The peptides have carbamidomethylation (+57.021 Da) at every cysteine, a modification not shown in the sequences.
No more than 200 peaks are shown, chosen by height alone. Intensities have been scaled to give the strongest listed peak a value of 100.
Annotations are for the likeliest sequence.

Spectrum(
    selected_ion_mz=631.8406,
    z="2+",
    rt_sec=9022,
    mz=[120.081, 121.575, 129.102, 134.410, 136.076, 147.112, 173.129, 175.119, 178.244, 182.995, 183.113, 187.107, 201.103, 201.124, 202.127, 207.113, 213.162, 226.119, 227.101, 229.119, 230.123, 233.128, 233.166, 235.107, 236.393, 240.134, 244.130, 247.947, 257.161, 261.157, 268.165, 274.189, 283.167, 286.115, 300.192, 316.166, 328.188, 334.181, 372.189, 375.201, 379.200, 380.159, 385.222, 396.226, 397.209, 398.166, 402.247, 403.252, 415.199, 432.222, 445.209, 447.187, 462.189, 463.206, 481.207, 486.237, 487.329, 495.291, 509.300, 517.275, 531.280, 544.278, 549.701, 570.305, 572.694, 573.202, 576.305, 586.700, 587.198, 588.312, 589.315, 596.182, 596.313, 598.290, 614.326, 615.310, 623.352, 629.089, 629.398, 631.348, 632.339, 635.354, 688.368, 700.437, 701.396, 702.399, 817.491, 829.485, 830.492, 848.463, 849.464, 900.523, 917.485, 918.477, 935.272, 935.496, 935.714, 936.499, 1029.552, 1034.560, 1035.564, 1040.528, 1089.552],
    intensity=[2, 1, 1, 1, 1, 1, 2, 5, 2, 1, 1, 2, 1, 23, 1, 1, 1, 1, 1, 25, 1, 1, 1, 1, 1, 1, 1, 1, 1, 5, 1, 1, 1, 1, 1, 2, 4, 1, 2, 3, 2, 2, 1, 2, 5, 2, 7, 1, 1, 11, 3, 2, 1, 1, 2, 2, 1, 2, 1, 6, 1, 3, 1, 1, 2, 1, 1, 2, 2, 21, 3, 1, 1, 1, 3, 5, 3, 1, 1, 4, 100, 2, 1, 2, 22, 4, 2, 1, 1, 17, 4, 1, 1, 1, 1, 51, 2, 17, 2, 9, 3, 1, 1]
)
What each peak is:
935.496 y8
229.119 b2
201.124 a2
701.396 y6
588.312 y5
848.463 y7
936.499 y8 isotope
1034.560 y9
402.247 y3
517.275 y4
175.119 y1
397.209 b4-H2O
328.188 b3
702.399 y6 isotope
849.464 y7 isotope
1035.564 y9 isotope
589.315 y5 isotope
544.278 b5-H2O
187.107 internal VS
120.081 F immonium
385.222 y3-NH3
235.107 internal SF
207.113 internal SF-CO
274.189 y2
917.485 y8-H2O
403.252 y3 isotope
918.477 y8-NH3
570.305 y5-H2O
230.123 b2 isotope
202.127 a2 isotope
213.162 internal LV
300.192 a3
257.161 y2-NH3
Leading candidate: DLVSFIADQVR
Certainty: almost certain, 99%
Monoisotopic mass: 1261.6667 Da | Precursor mass error: -0.0 ppm | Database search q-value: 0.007 | From protein: Large ribosomal subunit protein uL4 (rpl-4, O02056) | Measured neutral mass: 1261.667 Da | Termini: one end was not made by the enzyme | Residues whose order the peaks leave open: D1-L2

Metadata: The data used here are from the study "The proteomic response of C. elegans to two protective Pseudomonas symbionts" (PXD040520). The specimen is from Caenorhabditis elegans. Recorded for this sample: material: whole body; genotype: wild type; treatment: Escherichia coli OP50 (control); time: 12 h post L4 (young adult); medium: peptone-free medium plates. Enzyme used for proteolysis: trypsin. Fragment spectra were generated by HCD and measured on Orbitrap Fusion Lumos.